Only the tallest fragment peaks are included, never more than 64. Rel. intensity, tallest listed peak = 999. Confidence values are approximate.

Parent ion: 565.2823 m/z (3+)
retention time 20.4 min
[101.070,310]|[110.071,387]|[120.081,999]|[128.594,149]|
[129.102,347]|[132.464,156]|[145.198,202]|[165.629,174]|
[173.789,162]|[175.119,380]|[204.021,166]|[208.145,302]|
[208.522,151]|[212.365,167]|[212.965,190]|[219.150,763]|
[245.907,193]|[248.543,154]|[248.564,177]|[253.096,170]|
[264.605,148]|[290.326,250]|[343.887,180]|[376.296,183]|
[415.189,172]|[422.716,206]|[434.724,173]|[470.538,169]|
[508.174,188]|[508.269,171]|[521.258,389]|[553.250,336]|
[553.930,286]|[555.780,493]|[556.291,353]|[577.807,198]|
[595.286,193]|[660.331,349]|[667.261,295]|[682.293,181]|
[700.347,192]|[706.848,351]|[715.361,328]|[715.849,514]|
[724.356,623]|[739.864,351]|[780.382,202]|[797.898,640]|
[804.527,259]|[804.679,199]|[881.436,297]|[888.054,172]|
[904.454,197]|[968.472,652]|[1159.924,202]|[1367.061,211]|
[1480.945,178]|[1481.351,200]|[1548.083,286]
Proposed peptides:
#1 VFQTLHSTGQSSM(ox)VR - high, 99%
From protein: Huntingtin (HTT, P42858)
Location: 3019-3033
Precursor neutral mass: 1692.825 Da
Annotated peaks:
101.070  imm Q
110.071  imm H
120.081  imm F
175.119  y1
219.150  a2
521.258  y10-CH4SO^2
553.250  y10^2
595.286  y5
660.331  y12^2
715.361  y13-H2O^2
715.849  y13-NH3^2
724.356  y13^2
780.382  y7
797.898  y14^2
881.436  y8
904.454  y9-CH4SO

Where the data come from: Biological source: Homo sapiens. Proteolysis: trypsin. These are HCD spectra.